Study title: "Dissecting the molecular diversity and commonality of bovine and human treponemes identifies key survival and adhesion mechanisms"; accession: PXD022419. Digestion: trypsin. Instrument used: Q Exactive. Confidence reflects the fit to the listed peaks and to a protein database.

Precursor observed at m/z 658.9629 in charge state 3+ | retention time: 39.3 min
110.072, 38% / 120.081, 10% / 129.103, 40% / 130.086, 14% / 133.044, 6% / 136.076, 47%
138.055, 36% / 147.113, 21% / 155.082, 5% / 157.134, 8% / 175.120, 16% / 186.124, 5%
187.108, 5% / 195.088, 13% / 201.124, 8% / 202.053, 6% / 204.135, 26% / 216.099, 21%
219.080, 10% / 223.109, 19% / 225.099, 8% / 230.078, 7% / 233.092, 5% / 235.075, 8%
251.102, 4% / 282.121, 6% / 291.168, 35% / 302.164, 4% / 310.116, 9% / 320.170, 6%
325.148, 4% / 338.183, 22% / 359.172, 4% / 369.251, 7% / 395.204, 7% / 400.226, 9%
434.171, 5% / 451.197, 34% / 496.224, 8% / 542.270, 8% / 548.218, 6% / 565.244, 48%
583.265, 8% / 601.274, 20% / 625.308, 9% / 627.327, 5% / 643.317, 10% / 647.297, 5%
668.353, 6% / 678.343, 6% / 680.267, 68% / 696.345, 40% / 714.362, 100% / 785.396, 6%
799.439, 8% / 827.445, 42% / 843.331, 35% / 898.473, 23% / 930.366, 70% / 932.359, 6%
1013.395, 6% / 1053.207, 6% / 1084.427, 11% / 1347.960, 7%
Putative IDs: {"ISHGFTAIAM[Oxidation]SYDNC[Carbamidomethyl]SGK": 0.99}
Monoisotopic mass: 1973.8611 Da; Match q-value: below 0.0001; Order not shown by the fragments: I1-S2
Peak annotations:
ion	m/z
immonium H	110.07
immonium F	120.08
y1-H2O	129.10
y1-NH3	130.09
immonium C(cam)	133.04
immonium Y	136.08
y1	147.11
y2-H2O	186.12
y2-NH3	187.11
internal HG	195.09
b2	201.12
y2	204.14
internal AM[Oxidation]	219.08
internal SY-CO	223.11
internal SH	225.10
internal DN	230.08
internal SY-H2O	233.09
internal M[Oxidation]S	235.08
internal SY	251.10
internal SHG	282.12
y3	291.17
b3-H2O	320.17
b3	338.18
b4	395.20
y4-NH3	434.17
y4	451.20
b5	542.27
y5-NH3	548.22
y5	565.24
b6-H2O	625.31
b6	643.32
y6	680.27
b7-H2O	696.35
b7	714.36
b8	827.45
y7	843.33
b9	898.47
y8	930.37
y9-CH4SO	1013.40